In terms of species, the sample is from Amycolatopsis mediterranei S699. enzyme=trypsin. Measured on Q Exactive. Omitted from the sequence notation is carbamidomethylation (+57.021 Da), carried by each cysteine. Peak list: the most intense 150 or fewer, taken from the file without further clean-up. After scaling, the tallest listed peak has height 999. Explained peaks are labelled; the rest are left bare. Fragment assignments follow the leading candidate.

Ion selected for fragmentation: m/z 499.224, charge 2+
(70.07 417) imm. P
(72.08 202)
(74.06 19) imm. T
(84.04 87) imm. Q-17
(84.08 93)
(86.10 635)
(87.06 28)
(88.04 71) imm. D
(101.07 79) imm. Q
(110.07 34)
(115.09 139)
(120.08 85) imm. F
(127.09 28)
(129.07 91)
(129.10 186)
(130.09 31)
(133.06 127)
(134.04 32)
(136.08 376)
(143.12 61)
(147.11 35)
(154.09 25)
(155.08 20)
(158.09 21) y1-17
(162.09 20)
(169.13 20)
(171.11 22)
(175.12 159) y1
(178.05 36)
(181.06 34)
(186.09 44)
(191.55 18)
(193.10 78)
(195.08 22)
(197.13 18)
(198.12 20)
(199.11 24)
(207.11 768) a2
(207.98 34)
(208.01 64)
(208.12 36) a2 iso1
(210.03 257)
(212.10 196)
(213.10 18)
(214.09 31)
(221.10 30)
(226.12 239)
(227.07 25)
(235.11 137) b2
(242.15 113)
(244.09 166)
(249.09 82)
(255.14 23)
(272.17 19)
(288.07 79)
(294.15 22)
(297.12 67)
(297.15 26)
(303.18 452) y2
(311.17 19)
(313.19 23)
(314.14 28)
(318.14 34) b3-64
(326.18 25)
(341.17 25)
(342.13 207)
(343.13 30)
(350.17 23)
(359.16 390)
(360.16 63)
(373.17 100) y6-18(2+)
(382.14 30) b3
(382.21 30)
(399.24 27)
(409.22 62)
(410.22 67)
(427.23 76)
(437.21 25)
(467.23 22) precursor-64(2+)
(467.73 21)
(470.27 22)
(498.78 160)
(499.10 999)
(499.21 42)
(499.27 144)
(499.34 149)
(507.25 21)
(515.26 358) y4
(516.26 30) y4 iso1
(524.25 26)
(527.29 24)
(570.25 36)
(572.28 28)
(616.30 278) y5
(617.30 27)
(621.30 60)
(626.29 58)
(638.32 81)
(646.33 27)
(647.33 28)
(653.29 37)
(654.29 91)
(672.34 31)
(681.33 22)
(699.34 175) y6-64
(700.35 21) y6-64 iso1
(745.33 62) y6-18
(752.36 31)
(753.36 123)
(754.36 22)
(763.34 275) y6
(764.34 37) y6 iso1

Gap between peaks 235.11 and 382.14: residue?
Delta = 147.03; match: methionine (M) with oxidation (residue mass 147.04).

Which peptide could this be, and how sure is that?
SFM[Oxidation]TPDQR 99%

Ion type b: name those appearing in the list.
b2 and b3.